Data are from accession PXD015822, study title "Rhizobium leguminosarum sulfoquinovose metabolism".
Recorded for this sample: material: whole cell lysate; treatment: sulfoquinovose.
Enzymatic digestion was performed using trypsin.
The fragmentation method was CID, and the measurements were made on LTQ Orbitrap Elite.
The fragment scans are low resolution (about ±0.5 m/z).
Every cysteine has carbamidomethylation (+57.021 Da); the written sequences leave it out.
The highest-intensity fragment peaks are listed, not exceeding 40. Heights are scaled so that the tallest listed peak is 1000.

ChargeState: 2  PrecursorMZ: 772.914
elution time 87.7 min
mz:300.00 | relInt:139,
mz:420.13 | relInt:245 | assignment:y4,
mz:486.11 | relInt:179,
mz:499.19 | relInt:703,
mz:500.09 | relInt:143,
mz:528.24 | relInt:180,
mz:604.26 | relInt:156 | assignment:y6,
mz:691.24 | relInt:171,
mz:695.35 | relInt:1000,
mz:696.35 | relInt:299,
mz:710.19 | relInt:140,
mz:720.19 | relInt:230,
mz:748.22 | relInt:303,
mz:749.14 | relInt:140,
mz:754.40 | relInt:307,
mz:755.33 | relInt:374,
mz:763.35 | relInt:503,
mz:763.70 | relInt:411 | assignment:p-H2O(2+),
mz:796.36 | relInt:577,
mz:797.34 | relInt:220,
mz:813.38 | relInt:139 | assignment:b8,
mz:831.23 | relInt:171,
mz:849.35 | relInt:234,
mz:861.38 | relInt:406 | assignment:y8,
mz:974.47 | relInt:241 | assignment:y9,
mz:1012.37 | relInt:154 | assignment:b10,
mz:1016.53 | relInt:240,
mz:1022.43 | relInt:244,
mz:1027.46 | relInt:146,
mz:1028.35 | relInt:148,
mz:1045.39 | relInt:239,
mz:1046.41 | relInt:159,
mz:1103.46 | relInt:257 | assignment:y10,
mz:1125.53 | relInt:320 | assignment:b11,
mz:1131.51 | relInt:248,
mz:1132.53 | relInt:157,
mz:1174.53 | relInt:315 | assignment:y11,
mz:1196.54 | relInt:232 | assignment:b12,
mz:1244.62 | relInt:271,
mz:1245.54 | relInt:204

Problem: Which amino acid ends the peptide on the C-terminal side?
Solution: Residue: lysine (K).

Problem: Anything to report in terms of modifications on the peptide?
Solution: No, there is none to report.

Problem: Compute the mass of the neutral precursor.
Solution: That works out to 1543.813 Da: (m/z − 1.00728) × 2.

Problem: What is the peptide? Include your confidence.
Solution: VASIAELEQAIADSK (0.99)

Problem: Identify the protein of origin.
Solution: 3D-(3,5/4)-trihydroxycyclohexane-1,2-dione acylhydrolase (Decyclizing) (A4A59_17520, A0A154IIN4, Rhizobium leguminosarum), residues 547 to 561; the same sequence is also encoded elsewhere (other genes: 5).

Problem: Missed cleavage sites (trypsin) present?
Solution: The peptide contains none.

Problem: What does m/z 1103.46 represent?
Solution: m/z 1103.46 is identified as y10, representing the last 10 residues (ELEQAIADSK), charge 1+.